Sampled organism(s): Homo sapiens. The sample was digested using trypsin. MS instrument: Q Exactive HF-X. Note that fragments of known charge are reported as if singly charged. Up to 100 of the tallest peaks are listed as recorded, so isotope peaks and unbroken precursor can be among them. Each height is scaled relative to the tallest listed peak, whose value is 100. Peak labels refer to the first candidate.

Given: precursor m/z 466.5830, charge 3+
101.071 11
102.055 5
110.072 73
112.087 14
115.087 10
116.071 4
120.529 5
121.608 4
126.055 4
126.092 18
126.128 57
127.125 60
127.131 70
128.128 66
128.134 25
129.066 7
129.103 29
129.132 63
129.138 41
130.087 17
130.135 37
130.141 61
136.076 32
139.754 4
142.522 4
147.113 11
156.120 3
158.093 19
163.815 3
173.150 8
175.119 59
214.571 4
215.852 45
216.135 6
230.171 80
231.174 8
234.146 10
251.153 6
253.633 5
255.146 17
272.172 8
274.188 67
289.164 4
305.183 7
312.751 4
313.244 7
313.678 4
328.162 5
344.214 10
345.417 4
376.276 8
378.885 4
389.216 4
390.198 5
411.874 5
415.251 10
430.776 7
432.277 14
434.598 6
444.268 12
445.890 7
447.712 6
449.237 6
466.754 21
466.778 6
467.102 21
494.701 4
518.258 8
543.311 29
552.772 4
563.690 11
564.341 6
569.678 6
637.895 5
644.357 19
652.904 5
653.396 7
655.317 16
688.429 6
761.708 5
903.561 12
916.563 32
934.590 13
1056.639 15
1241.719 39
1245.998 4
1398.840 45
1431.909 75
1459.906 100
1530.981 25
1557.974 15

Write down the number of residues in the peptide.
10 residues.

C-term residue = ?
It is arginine (R).

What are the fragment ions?
101.071	imm. Q
102.055	imm. E
110.072	imm. H
112.087	imm. R-NH3
126.128	reporter ion
127.125	reporter ion
127.131	reporter ion
128.128	reporter ion
128.134	reporter ion
129.132	reporter ion
129.138	reporter ion
130.135	reporter ion
130.141	reporter ion
158.093	y1-NH3
175.119	y1
230.171	tag ion
231.174	tag ion isotope
274.188	y2
328.162	y5^2+
344.214	b1
389.216	y3
415.251	b2
518.258	y4
543.311	b3
644.357	b4
655.317	y5

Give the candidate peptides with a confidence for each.
[TMT6plex]-NAQTVHEDVR
Probability: 0.99